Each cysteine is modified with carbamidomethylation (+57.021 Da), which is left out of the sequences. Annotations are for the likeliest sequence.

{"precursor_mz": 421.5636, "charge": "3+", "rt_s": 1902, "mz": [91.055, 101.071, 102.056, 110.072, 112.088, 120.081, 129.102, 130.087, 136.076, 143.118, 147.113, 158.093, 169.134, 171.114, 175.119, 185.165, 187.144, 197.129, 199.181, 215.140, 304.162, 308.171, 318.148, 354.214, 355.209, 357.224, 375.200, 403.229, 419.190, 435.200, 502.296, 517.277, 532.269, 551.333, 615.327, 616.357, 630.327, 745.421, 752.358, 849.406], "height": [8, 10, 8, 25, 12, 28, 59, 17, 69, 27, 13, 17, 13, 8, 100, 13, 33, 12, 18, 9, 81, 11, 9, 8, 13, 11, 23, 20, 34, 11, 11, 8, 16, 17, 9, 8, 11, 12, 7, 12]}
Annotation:
  175.12 y1 +R
  304.16 y2 +E
  419.19 y3 +D
  532.27 y4 +L
  752.36 y6 +GY
  849.41 y7 +P
  215.14 b2 +TL
  158.09 y1-NH3
  197.13 b2-H2O
  187.14 a2
  318.15 PGY internal
  354.21 KAPG internal
  102.06 immonium E
  112.09 immonium R-NH3
  136.08 immonium Y
Likeliest peptide: TLKAPGYLDER, probability 0.99
Mods: none
Chemical formula: C56H91N15O18
Error: +1.8 ppm
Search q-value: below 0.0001
Neutral mass: 1261.669 Da
Order taken from the database: T1-L2, K3-A4, G6-Y7

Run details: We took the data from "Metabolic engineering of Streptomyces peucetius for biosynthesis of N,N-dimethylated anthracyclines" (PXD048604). Sample source (organism): Streptomyces peucetius subsp. caesius. Peptides were generated by digestion with trypsin. Recorded with HCD fragmentation (instrument: Q Exactive HF).